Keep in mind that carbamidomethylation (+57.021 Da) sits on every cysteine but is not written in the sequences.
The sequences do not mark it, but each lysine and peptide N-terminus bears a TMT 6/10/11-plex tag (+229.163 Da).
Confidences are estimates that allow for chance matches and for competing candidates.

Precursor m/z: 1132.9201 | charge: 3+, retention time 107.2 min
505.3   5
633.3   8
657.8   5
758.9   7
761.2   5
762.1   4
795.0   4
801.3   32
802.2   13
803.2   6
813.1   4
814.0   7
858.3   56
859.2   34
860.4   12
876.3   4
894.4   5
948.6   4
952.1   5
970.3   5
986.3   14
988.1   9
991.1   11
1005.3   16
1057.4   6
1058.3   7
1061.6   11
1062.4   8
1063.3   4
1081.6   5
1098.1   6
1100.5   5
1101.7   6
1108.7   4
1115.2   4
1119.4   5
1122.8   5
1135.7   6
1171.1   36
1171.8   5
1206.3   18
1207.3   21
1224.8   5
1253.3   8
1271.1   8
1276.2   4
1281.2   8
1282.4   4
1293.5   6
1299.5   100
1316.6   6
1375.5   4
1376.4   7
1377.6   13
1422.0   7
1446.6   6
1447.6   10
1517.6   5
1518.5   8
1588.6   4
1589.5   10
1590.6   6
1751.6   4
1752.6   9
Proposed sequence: GGNGFVGGLCQVAAAYQELFAAQGPAGAEK (confidence 0.99)
Calculated mass: 3395.7338 Da | Error: +1.4 ppm | Backbone bonds with an ion: 13 of 29 | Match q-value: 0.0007 | Protein match: Vacuolar protein sorting-associated protein 51 homolog (Vps51, Q3UVL4) | Position in protein: 307-336 | Protein's organism: Mus musculus | Order not fixed by the main ion series: G1-V6, G7-L9, C10-V12, Q17-E18, F20-A21, P25-A26, G27-A28, E29-K30
Ions assigned:
505.3   5 <y2>
633.3   8 <y4>
657.8   5 <?>
758.9   7 <?>
761.2   5 <b6>
762.1   4 <?>
795.0   4 <b15++>
801.3   32 <y6>
802.2   13 <y6 isotope>
803.2   6 <?>
813.1   4 <?>
814.0   7 <?>
858.3   56 <y7>
859.2   34 <y7 isotope>
860.4   12 <?>
876.3   4 <b16++>
894.4   5 <?>
948.6   4 <?>
952.1   5 <?>
970.3   5 <b9-H2O>
986.3   14 <y8>
988.1   9 <b9>
991.1   11 <?>
1005.3   16 <b18++>
1057.4   6 <y9>
1058.3   7 <?>
1061.6   11 <b19++>
1062.4   8 <?>
1063.3   4 <?>
1081.6   5 <?>
1098.1   6 <?>
1100.5   5 <?>
1101.7   6 <?>
1108.7   4 <?>
1115.2   4 <?>
1119.4   5 <?>
1122.8   5 <?>
1135.7   6 <?>
1171.1   36 <b21++>
1171.8   5 <?>
1206.3   18 <b22++>
1207.3   21 <?>
1224.8   5 <?>
1253.3   8 <?>
1271.1   8 <?>
1276.2   4 <?>
1281.2   8 <?>
1282.4   4 <?>
1293.5   6 <?>
1299.5   100 <?>
1316.6   6 <?>
1375.5   4 <b12>
1376.4   7 <?>
1377.6   13 <?>
1422.0   7 <?>
1446.6   6 <?>
1447.6   10 <?>
1517.6   5 <?>
1518.5   8 <y28-H2O++ or y28-NH3++>
1588.6   4 <b15>
1589.5   10 <?>
1590.6   6 <?>
1751.6   4 <b16>
1752.6   9 <?>

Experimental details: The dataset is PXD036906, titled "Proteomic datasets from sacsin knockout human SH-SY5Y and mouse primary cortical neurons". In terms of species, the sample is from Mus musculus. The protease here was trypsin. For these spectra the fragmentation method was CID. The fragment scans are low resolution (about ±0.5 m/z).